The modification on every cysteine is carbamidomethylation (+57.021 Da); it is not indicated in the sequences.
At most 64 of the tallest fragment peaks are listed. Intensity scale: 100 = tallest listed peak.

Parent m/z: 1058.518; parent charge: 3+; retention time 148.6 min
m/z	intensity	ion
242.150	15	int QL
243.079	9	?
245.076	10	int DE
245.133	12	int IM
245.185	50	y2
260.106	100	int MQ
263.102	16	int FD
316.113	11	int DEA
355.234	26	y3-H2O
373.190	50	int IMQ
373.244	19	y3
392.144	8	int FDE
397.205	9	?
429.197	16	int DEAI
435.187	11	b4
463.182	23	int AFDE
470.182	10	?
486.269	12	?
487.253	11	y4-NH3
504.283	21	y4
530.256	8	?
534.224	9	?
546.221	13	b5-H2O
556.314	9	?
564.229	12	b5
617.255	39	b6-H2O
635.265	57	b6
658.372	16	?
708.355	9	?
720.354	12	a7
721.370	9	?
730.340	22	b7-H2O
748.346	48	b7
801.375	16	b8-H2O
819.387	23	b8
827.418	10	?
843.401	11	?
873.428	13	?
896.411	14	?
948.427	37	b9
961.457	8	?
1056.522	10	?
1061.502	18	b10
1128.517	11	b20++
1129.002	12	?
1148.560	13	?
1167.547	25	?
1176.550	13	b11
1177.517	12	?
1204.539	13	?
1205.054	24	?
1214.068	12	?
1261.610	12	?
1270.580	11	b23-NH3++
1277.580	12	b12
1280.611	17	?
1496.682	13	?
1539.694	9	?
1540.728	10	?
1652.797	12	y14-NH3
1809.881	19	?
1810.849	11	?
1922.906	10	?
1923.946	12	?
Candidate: TAFDEAIAELDTLNEESYKDSTLIMQLL - 0.90
Mods: none
Chemical formula: C139H221N31O51S
Calculated monoisotopic mass: 3172.5373 Da
Backbone bonds with an ion: 13 of 27
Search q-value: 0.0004
Peptide ends: one end was not made by the enzyme

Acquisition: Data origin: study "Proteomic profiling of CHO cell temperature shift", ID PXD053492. The sample comes from Cricetulus griseus. Sample details: strain: CHO-K1 (monoclonal antibody producing); material: cells; medium: SFM-II; treatment: temperature shift to 31 °C. Proteolysis was carried out with trypsin. For these measurements the instrument was Orbitrap Eclipse and fragmentation was done by HCD.